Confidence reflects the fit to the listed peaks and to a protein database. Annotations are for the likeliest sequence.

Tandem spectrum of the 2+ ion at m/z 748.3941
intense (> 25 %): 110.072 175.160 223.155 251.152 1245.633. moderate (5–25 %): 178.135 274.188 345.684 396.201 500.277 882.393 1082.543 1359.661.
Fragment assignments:
274.188	y2 +VR
500.277	y4 +PE
1245.633	y10
251.152	b2 +HI
396.201	b3-H2O
223.155	a2
110.072	immonium H
Candidates, best first:
1) HIYGIQFHPEVR, 0.90
PTMs: none
Elemental formula: C70H102N20O17
Matched intensity: 76%
Source protein: GMP synthase [glutamine-hydrolyzing] (guaA, Q04JQ8)
Taxon: Streptococcus pneumoniae

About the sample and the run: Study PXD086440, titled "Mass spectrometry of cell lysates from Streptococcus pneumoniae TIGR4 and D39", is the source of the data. The study covers Streptococcus pneumoniae TIGR4 and Streptococcus pneumoniae D39. Experimental condition: strain: TIGR4; genotype: wild type; material: cell lysate; extract: size-exclusion fractions 4-5, >10 kDa, SDS-PAGE band. The proteins were cleaved with trypsin. Spectra from Q Exactive HF.